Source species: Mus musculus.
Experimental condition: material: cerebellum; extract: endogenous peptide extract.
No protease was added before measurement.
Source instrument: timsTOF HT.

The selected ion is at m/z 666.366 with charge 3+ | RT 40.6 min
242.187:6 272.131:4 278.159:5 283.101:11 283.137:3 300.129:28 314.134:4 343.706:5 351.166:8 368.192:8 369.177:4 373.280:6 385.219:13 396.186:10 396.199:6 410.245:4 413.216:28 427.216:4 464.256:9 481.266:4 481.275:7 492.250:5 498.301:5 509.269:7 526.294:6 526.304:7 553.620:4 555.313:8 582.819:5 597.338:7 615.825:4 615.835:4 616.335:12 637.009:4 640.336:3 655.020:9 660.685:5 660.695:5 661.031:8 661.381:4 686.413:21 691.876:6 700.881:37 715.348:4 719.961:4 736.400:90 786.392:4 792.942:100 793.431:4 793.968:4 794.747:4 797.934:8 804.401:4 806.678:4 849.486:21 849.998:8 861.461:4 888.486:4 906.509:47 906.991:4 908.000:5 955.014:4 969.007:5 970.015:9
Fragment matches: y2-H2O+ at 242.187, a3+ at 272.131, b3-NH3+ at 283.101, b3+ at 300.129, PSE internal at 314.134, y6++ at 343.706, y3+ at 373.280, a4+ at 385.219, b4-NH3+ at 396.186, b4+ at 413.216, PSEL internal at 427.216, a5+ at 498.301, y9++ at 509.269, b5+ at 526.294, b11++ at 555.313, b6+ at 597.338, y11++ at 615.825, p-NH3+++ at 660.695, p-NH3+++ isotope at 661.031, y6+ at 686.413, y13-H2O++ at 691.876, y13++ at 700.881, y14++ at 736.400, y15++ at 792.942, b16-NH3++ at 804.401, y16++ at 849.486, y8+ at 888.486, y17++ at 906.509, y18-NH3++ at 955.014
Candidates:
#1 ANNLLAGLRGEAMPSELKL	confident, 99%
Modifications: none
Formula: C86H149N25O27S
Calculated mass: 1996.0775 Da
Backbone bonds with an ion: 10 of 18
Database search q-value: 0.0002
Protein: Glyoxylate reductase/hydroxypyruvate reductase (Grhpr, Q91Z53)
Residues: 310-328
Residues whose order the peaks leave open: A1-N2, G7-L8, R9-G10, A12-M13, P14-E16, L17-L19